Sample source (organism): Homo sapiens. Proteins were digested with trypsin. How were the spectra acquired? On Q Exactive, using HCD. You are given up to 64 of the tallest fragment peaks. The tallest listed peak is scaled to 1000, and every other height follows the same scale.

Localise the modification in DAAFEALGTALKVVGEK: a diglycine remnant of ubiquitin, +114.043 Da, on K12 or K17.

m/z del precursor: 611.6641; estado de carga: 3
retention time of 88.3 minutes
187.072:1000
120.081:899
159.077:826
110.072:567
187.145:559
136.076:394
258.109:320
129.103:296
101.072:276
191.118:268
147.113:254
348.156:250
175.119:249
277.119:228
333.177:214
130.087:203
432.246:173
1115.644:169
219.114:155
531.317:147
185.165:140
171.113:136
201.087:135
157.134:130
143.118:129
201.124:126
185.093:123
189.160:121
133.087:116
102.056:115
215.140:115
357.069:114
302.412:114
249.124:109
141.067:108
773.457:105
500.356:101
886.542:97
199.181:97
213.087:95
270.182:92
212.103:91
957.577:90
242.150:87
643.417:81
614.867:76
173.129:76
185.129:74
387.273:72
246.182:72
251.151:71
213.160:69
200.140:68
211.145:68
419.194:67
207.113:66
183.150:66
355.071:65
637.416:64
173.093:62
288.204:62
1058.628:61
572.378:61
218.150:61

With the modification on K12 there is a fit to y1 at 147.113, y3 at 333.177 and y4 at 432.246; with it on K17 there is not. The answer is K12, corresponding to DAAFEALGTALK(gg)VVGEK.

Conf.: confident
Peak annotations:
* 102.06 = immonium E
* 120.08 = immonium F
* 129.10 = y1-H2O
* 130.09 = y1-NH3
* 143.12 = internal LG-CO
* 147.11 = y1
* 157.13 = internal AL-CO
* 159.08 = a2
* 171.11 = internal LG
* 173.09 = internal TA
* 185.13 = internal AL
* 187.07 = b2
* 191.12 = internal AF-CO
* 201.09 = internal EA
* 219.11 = internal AF
* 242.15 = internal ALG
* 249.12 = internal FE-CO
* 258.11 = b3
* 277.12 = internal FE
* 333.18 = y3
* 348.16 = internal AFE
* 419.19 = internal AAFE
* 432.25 = y4
* 531.32 = y5
* 614.87 = y11^2+
* 773.46 = y6
* 886.54 = y7
* 957.58 = y8
* 1058.63 = y9
* 1115.64 = y10